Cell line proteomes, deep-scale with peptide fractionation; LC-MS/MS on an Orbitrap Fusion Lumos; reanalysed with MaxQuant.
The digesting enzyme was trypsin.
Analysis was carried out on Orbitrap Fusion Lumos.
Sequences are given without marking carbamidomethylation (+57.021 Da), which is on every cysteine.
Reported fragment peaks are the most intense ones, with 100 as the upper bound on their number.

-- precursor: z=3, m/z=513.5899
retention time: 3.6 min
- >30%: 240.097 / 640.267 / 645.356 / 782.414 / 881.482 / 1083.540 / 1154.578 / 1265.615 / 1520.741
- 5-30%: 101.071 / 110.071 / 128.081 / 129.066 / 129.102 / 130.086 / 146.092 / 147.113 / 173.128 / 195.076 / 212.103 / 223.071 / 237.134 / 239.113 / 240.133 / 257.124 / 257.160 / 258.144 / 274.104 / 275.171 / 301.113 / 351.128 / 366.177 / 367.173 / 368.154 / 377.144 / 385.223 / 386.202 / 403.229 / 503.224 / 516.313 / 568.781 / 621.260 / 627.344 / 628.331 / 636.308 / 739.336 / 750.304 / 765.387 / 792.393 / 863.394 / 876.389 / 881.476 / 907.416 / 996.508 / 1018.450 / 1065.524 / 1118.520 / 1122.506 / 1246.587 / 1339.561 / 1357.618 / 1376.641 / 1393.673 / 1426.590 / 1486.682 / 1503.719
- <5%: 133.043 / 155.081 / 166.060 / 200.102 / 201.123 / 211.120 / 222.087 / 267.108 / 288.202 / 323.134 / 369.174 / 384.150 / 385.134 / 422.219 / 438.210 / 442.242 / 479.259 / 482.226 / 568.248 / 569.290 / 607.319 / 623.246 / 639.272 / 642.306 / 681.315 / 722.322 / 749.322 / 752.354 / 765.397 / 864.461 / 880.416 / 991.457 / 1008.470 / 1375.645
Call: QQQASDVHELQQK
Reliability: firm, 99%
Chemical formula: C63H103N21O24 | Monoisotopic mass: 1537.7485 Da | Precursor mass error: -0.4 ppm | Backbone bonds with an ion: 11 of 12 | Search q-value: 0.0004 | Precursor neutral mass: 1537.748 Da | Residues whose order the peaks leave open: none
Assignments: y6 (782.414) | y11-NH3 (1265.615) | y9 (1083.540) | b6-H2O (640.267) | y5 (645.356) | y7 (881.482) | y10 (1154.578) | b2-NH3 (240.097) | immonium H (110.071) | y1-H2O (129.102) | b8-H2O (876.389) | b11-H2O (1246.587) | b7-H2O (739.336) | y4 (516.313) | a1 (101.071) | b9-H2O²⁺ (503.224) | b10-H2O (1118.520) | y8 (996.508) | y1 (147.113) | b3-NH3 (368.154) | y2-NH3 (258.144) | b2-H2O (239.113) | y1-NH3 (130.086) | y12-NH3 (1393.673) | b2 (257.124) | y3-NH3 (386.202) | y2 (275.171) | internal VH (237.134) | y2-H2O (257.160) | y6-NH3 (765.387) | y3 (403.229) | internal ASD (274.104) | y9-H2O (1065.524) | b3-H2O (367.173) | y5-NH3 (628.331) | internal VHE (366.177) | y5-H2O (627.344) | internal HE (267.108) | y7-NH3 (864.461) | internal VHEL (479.259) | b4-H2O (438.210) | internal QA (200.102)